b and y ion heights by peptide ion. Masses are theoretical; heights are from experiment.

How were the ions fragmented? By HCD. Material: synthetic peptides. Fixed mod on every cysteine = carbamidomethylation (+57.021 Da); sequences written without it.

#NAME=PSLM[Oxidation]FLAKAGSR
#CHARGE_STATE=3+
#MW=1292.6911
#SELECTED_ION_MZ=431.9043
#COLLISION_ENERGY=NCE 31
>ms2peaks
[175.119, 10] = y1; [185.092, 18] = b2; [195.608, 1] = y4++; [259.656, 12] = y5++; [262.151, 2] = y2; [295.174, 8] = y6++; [298.176, 6] = b3; [319.172, 30] = y3
[351.716, 6] = y7++; [390.210, 100] = y4; [425.251, 16] = y8++; [445.212, 24] = b4; [488.270, 2] = b9++; [498.768, 36] = y9++; [516.781, 2] = b10++; [518.305, 53] = y5
[555.310, 27] = y10++; [589.342, 83] = y6; [592.280, 25] = b5; [598.826, 73] = y11++; [702.426, 27] = y7; [705.364, 5] = b6; [776.401, 3] = b7; [849.494, 32] = y8
[996.530, 5] = y9
$$$$

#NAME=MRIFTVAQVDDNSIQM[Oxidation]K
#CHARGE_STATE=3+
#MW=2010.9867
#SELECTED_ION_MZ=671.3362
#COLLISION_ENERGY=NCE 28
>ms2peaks
[147.113, 9] = y1; [201.120, 4] = b3++; [288.149, 4] = b2; [294.148, 23] = y2; [374.712, 9] = b6++; [401.233, 12] = b3; [410.231, 23] = b7++; [422.207, 16] = y3
[474.260, 16] = b8++; [483.713, 4] = y8++; [523.794, 5] = b9++; [533.248, 4] = y9++; [535.291, 12] = y4; [548.301, 9] = b4; [622.323, 18] = y5; [649.349, 33] = b5
[736.366, 19] = y6; [739.359, 4] = b13++; [748.417, 93] = b6; [819.455, 72] = b7; [851.393, 32] = y7; [947.513, 100] = b8; [966.420, 93] = y8; [1046.582, 11] = b9
[1065.488, 39] = y9; [1161.609, 4] = b10; [1193.547, 4] = y10; [1264.584, 4] = y11
$$$$

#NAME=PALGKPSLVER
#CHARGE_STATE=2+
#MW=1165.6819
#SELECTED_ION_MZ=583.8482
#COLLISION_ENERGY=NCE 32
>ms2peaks
[169.097, 41] = b2; [175.119, 8] = y1; [282.181, 16] = b3; [304.162, 1] = y2; [339.203, 9] = b4; [350.703, 2] = y6++; [403.230, 1] = y3; [414.751, 3] = y7++
[443.261, 2] = y8++; [467.298, 11] = b5; [499.803, 14] = y9++; [535.322, 12] = y10++; [603.346, 3] = y5; [700.399, 100] = y6; [828.494, 7] = y7; [885.515, 32] = y8
[998.599, 14] = y9; [1069.636, 5] = y10
$$$$

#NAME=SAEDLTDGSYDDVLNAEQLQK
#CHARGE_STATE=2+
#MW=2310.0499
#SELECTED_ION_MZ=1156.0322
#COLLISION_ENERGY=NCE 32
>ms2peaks
[147.113, 22] = y1; [159.076, 47] = b2; [275.171, 33] = y2; [288.119, 27] = b3; [388.255, 36] = y3; [403.146, 100] = b4; [516.230, 33] = b5; [516.314, 42] = y4
[617.278, 20] = b6; [645.357, 51] = y5; [716.394, 53] = y6; [732.305, 11] = b7; [789.326, 11] = b8; [830.437, 67] = y7; [943.521, 67] = y8; [1042.589, 20] = y9
[1157.616, 18] = y10; [1272.643, 42] = y11; [1435.706, 31] = y12; [1522.738, 16] = y13; [1579.760, 29] = y14; [1694.787, 27] = y15; [1795.834, 22] = y16
$$$$

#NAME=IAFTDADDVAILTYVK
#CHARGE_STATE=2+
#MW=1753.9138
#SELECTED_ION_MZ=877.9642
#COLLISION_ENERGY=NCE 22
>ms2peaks
[147.113, 11] = y1; [185.128, 31] = b2; [246.181, 10] = y2; [332.197, 26] = b3; [409.245, 24] = y3; [433.245, 22] = b4; [510.292, 41] = y4; [511.300, 6] = y9++
[548.271, 25] = b5; [619.309, 16] = b6; [623.376, 54] = y5; [712.369, 12] = y13++; [734.336, 13] = b7; [736.460, 29] = y6; [785.904, 100] = y14++; [807.497, 56] = y7
[821.422, 18] = y15++; [849.362, 15] = b8; [906.566, 19] = y8; [948.431, 22] = b9; [1019.468, 17] = b10; [1021.593, 22] = y9; [1132.552, 19] = b11; [1136.620, 59] = y10
[1207.657, 49] = y11; [1245.636, 10] = b12; [1322.684, 61] = y12; [1346.684, 4] = b13; [1423.731, 63] = y13; [1570.800, 22] = y14; [1608.816, 3] = b15; [1641.837, 3] = y15
$$$$

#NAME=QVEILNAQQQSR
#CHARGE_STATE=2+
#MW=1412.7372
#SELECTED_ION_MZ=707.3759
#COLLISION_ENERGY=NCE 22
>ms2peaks
[175.119, 10] = y1; [228.134, 46] = b2; [262.151, 22] = y2; [357.177, 44] = b3; [390.210, 23] = y3; [416.207, 1] = y7++; [470.261, 41] = b4; [472.749, 11] = y8++
[518.268, 33] = y4; [529.291, 11] = y9++; [583.345, 26] = b5; [593.812, 12] = y10++; [643.347, 4] = y11++; [646.327, 45] = y5; [697.388, 10] = b6; [717.364, 48] = y6
[768.425, 8] = b7; [831.407, 100] = y7; [896.484, 4] = b8; [944.491, 64] = y8; [1024.542, 2] = b9; [1057.575, 22] = y9; [1152.601, 3] = b10; [1186.617, 38] = y10
[1239.633, 1] = b11; [1285.686, 1] = y11
$$$$

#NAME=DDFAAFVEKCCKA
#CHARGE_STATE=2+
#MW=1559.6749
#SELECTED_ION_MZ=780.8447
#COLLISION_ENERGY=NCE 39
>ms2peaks
[218.150, 21] = y2; [231.061, 66] = b2; [378.130, 100] = b3; [378.181, 23] = y3; [447.712, 2] = y7++; [449.167, 67] = b4; [520.204, 21] = b5; [538.211, 39] = y4
[556.765, 2] = y9++; [666.306, 29] = y5; [795.349, 19] = y6; [894.417, 16] = y7; [1023.478, 3] = b9; [1041.486, 13] = y8; [1112.523, 9] = y9; [1183.560, 3] = y10
$$$$

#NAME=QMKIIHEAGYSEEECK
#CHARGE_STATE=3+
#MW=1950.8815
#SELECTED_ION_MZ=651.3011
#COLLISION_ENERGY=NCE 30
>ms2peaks
[147.113, 28] = y1; [251.146, 8] = b4++; [260.106, 9] = b2; [307.143, 82] = y2; [376.218, 8] = b6++; [391.155, 2] = y6++; [436.186, 19] = y3; [440.739, 17] = b7++
[472.687, 6] = y7++; [476.258, 7] = b8++; [501.285, 4] = b4; [504.768, 9] = b9++; [565.229, 31] = y4; [601.237, 2] = y10++; [614.369, 3] = b5; [629.816, 2] = b11++
[669.767, 44] = y11++; [694.271, 27] = y5; [726.309, 18] = y12++; [758.859, 5] = b13++; [781.303, 94] = y6; [782.851, 17] = y13++; [823.380, 7] = b14++; [846.898, 47] = y14++
[903.395, 2] = b15++; [912.419, 12] = y15++; [944.367, 33] = y7; [1001.388, 100] = y8; [1072.425, 89] = y9; [1201.468, 39] = y10; [1338.527, 6] = y11
$$$$